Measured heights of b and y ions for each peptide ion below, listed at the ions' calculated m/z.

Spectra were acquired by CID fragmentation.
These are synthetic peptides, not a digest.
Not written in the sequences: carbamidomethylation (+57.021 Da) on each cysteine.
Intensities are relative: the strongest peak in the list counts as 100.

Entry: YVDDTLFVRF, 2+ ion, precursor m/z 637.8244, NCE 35
1012.510,100 = y(8)
555.285,72 = b(9)^2
568.324,58 = y(4)
322.187,30 = y(2)
263.139,29 = b(2)
681.408,25 = y(5)
421.256,23 = y(3)
707.325,20 = b(6)
782.456,17 = y(6)
594.241,16 = b(5)
953.461,13 = b(8)
493.193,12 = b(4)
897.483,12 = y(7)
854.393,10 = b(7)
1109.563,9 = b(9)
378.166,9 = b(3)
1111.578,3 = y(9)
391.732,1 = y(6)^2
449.245,1 = y(7)^2
341.208,1 = y(5)^2

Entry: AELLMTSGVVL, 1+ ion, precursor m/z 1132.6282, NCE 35
902.465,100 = b(9)
1001.534,99 = b(10)
803.397,9 = b(8)
575.340,5 = y(6)
659.343,4 = b(6)
746.375,4 = b(7)
558.296,3 = b(5)
706.380,2 = y(7)
819.464,1 = y(8)
427.255,1 = b(4)
932.549,1 = y(9)
474.292,1 = y(5)
387.260,1 = y(4)
314.171,1 = b(3)
1061.591,1 = y(10)

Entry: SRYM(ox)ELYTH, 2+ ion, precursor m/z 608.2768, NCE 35
1060.477,100 = b(8)
959.429,76 = b(7)
796.366,33 = b(6)
257.124,30 = y(2)
683.282,22 = b(5)
420.188,21 = y(3)
533.272,20 = y(4)
530.742,12 = b(8)^2
554.239,9 = b(4)
972.413,6 = y(7)
662.314,3 = y(5)
244.140,2 = b(2)
480.218,2 = b(7)^2
486.710,2 = y(7)^2
809.350,2 = y(6)
398.687,1 = b(6)^2
564.761,1 = y(8)^2
407.204,1 = b(3)
342.145,1 = b(5)^2
267.140,1 = y(4)^2
405.179,1 = y(6)^2

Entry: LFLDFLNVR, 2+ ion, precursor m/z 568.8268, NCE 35
876.494,100 = y(7)
763.410,51 = y(6)
261.160,40 = b(2)
648.383,23 = y(5)
501.314,21 = y(4)
388.230,19 = y(3)
489.271,13 = b(4)
636.339,10 = b(5)
749.423,9 = b(6)
374.244,9 = b(3)
438.751,8 = y(7)^2
512.285,8 = y(8)^2
274.187,4 = y(2)
1023.562,4 = y(8)
962.535,3 = b(8)
863.466,2 = b(7)
175.119,2 = y(1)
324.695,1 = y(5)^2
382.208,1 = y(6)^2
251.161,1 = y(4)^2

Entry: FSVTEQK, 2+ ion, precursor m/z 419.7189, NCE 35
604.330,100 = y(5)
505.262,54 = y(4)
235.108,37 = b(2)
691.362,31 = y(6)
346.185,24 = y(6)^2
692.325,13 = b(6)
275.171,8 = y(2)
147.113,7 = y(1)
404.214,5 = y(3)
302.669,4 = y(5)^2
435.224,3 = b(4)
564.266,2 = b(5)
334.176,1 = b(3)
253.134,1 = y(4)^2

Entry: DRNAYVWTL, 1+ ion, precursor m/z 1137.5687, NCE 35
1022.542,100 = y(8)
1006.474,7 = b(8)
905.426,5 = b(7)
719.347,3 = b(6)
620.279,2 = b(5)
457.215,1 = b(4)
386.178,1 = b(3)
419.229,1 = y(3)
518.297,1 = y(4)
866.441,1 = y(7)

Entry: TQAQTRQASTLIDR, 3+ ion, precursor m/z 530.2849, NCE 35
680.371,100 = y(12)^2
644.852,16 = y(11)^2
230.114,11 = b(2)
704.394,9 = y(6)
580.823,8 = y(10)^2
443.230,7 = b(8)^2
403.230,7 = y(3)
617.362,6 = y(5)
516.314,5 = y(4)
593.812,4 = b(11)^2
486.746,3 = b(9)^2
407.712,3 = b(7)^2
775.431,3 = y(7)
301.151,2 = b(3)
429.209,2 = b(4)
744.400,2 = y(13)^2
343.683,2 = b(6)^2
903.489,1 = y(8)
686.358,1 = b(6)
707.868,1 = b(13)^2
537.270,1 = b(10)^2
885.454,1 = b(8)
175.119,1 = y(1)
290.146,1 = y(2)
352.701,1 = y(6)^2
650.354,1 = b(12)^2
452.248,1 = y(8)^2
309.184,1 = y(5)^2
202.119,1 = y(3)^2
972.486,1 = b(9)
814.417,1 = b(7)
1186.617,1 = b(11)
388.219,1 = y(7)^2
1073.533,1 = b(10)
530.257,1 = b(5)
530.299,1 = y(9)^2

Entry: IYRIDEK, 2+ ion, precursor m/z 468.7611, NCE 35
661.367,100 = b(5)
276.155,32 = y(2)
790.409,8 = b(6)
277.155,4 = b(2)
660.367,2 = y(5)
147.113,2 = y(1)
433.256,1 = b(3)
823.431,1 = y(6)
412.219,1 = y(6)^2
546.340,1 = b(4)
504.266,1 = y(4)
391.182,1 = y(3)
330.687,1 = y(5)^2
331.187,1 = b(5)^2
395.708,1 = b(6)^2
252.637,1 = y(4)^2

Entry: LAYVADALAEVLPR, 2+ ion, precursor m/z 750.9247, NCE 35
1229.678,100 = b(12)
1116.594,75 = b(11)
272.172,63 = y(2)
385.256,61 = y(3)
684.404,56 = y(6)
613.367,44 = y(5)
817.445,30 = b(8)
888.483,29 = b(9)
1054.589,27 = y(10)
797.488,23 = y(7)
983.552,23 = y(9)
484.324,23 = y(4)
1017.525,21 = b(10)
704.361,16 = b(7)
868.525,10 = y(8)
658.864,10 = y(12)^2
1153.658,7 = y(11)
518.297,6 = b(5)
633.324,6 = b(6)
447.260,5 = b(4)
348.192,5 = b(3)
1316.721,2 = y(12)
1326.730,1 = b(13)
694.383,1 = y(13)^2
577.332,1 = y(11)^2
492.280,1 = y(9)^2
527.798,1 = y(10)^2
1387.758,1 = y(13)
399.248,1 = y(7)^2

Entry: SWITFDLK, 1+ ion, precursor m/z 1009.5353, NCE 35
750.346,100 = b(6)
623.340,88 = y(5)
863.430,71 = b(7)
522.292,54 = y(4)
375.224,48 = y(3)
736.424,44 = y(6)
387.203,42 = b(3)
488.250,39 = b(4)
922.503,9 = y(7)

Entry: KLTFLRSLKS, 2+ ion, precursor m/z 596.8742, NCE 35
544.353,100 = b(9)^2
951.562,28 = y(8)
959.604,21 = b(8)
846.520,18 = b(7)
532.827,17 = y(9)^2
1064.646,11 = y(9)
850.515,8 = y(7)
703.446,5 = y(6)
480.305,5 = b(8)^2
476.285,5 = y(8)^2
242.186,4 = b(2)
590.362,4 = y(5)
234.145,3 = y(2)
759.488,2 = b(6)
434.261,1 = y(4)
490.302,1 = b(4)
343.234,1 = b(3)
603.386,1 = b(5)
425.761,1 = y(7)^2
423.763,1 = b(7)^2
1087.699,1 = b(9)
347.229,1 = y(3)
380.247,1 = b(6)^2
352.227,1 = y(6)^2
302.197,1 = b(5)^2

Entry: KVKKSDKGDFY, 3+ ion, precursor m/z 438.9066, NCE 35
567.319,100 = b(10)^2
182.081,28 = y(1)
593.809,19 = y(10)^2
329.150,11 = y(2)
493.785,11 = b(9)^2
544.275,11 = y(9)^2
407.761,5 = b(7)^2
480.227,3 = y(8)^2
629.293,3 = y(5)
744.320,2 = y(6)
831.352,2 = y(7)
228.171,2 = b(2)
356.266,2 = b(3)
959.447,1 = y(8)
686.420,1 = b(6)
871.536,1 = b(8)
814.515,1 = b(7)

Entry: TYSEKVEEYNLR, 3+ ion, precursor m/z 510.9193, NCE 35
633.820,100 = y(10)^2
265.118,8 = b(2)
715.352,3 = y(11)^2
565.256,2 = b(9)^2
565.309,2 = y(4)
590.304,1 = y(9)^2
694.352,1 = y(5)
402.246,1 = y(3)
525.783,1 = y(8)^2
823.394,1 = y(6)
419.203,1 = b(7)^2
461.735,1 = y(7)^2
708.356,1 = b(6)
609.288,1 = b(5)
283.158,1 = y(4)^2
288.203,1 = y(2)
175.119,1 = y(1)
966.441,1 = b(8)
922.463,1 = y(7)
352.150,1 = b(3)
412.201,1 = y(6)^2
837.399,1 = b(7)
481.193,1 = b(4)
622.278,1 = b(10)^2
354.682,1 = b(6)^2
201.627,1 = y(3)^2
347.680,1 = y(5)^2